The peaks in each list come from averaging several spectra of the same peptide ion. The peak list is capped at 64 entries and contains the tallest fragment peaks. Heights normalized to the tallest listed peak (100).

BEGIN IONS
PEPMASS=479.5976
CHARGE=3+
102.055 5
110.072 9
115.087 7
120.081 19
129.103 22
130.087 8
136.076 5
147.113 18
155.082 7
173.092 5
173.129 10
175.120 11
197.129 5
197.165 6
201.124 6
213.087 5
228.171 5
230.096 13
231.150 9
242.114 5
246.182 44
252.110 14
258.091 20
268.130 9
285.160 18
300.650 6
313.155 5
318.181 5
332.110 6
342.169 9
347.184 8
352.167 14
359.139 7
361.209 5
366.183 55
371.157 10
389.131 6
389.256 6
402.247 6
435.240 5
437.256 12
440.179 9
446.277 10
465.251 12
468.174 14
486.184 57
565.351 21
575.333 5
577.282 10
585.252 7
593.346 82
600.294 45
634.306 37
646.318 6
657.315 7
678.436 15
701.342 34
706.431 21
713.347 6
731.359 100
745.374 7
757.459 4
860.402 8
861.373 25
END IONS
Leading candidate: KLFGFIPGSEDVK - 99%
Modifications: none | Molecular formula: C68H105N15O19 | Calculated mass: 1435.7711 Da | Explained intensity: 64% | From protein: Calcium homeostasis modulator protein 4 (CALHM4, Q5JW98) | Protein's organism: Homo sapiens
Labelled peaks: 102.055 is Imm-E, 120.081 is Imm-F, 129.103 is y1-H2O, 130.087 is y1-NH3, 147.113 is y1, 155.082 is int PG, 228.171 is y2-H2O, 242.114 is int PGS, 246.182 is y2, 318.181 is int LFG, 332.110 is int SED, 352.167 is int FGF, 361.209 is y3, 366.183 is y7^2, 371.157 is int PGSE, 389.131 is int GSED, 389.256 is b3, 402.247 is b7^2, 446.277 is b4, 465.251 is int LFGF, 486.184 is int PGSED, 565.351 is a5, 575.333 is b5-H2O, 577.282 is y5, 585.252 is int PGSEDV, 593.346 is b5, 634.306 is y6, 678.436 is a6, 706.431 is b6, 713.347 is y7-H2O, 731.359 is y7

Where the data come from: Biological source: Homo sapiens. Fragmentation was carried out by HCD.